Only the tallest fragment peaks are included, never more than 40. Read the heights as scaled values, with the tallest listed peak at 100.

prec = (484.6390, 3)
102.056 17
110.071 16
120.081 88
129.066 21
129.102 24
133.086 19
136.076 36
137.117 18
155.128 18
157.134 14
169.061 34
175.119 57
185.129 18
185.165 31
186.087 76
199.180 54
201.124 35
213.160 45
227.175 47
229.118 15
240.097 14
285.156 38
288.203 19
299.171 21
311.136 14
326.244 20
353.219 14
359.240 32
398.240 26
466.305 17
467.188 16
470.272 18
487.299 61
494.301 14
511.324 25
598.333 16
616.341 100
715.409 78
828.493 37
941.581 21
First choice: GQVLILLVEQALR (confident)
PTMs: none
Explained intensity: 74%
Measured neutral mass: 1450.895 Da
Labelled peaks: 175.119 y1, 288.203 y2, 359.240 y3, 487.299 y4, 616.341 y5, 715.409 y6, 828.493 y7, 941.581 y8, 186.087 b2, 285.156 b3, 398.240 b4, 511.324 b5, 470.272 y4-NH3, 598.333 y5-H2O, 169.061 b2-NH3, 494.301 b5-NH3, 157.134 internal AL-CO, 185.129 internal AL, 185.165 internal VL-CO, 199.180 internal LI-CO, 201.124 internal VE-CO, 213.160 internal VL, 227.175 internal LI, 229.118 internal VE, 326.244 internal VLI, 102.056 Imm-E

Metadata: Sample species: Homo sapiens. Sample details: material: breast tumour tissue (FFPE) spiked with super-SILAC mix. Digestion: trypsin. Ion dissociation was performed by HCD.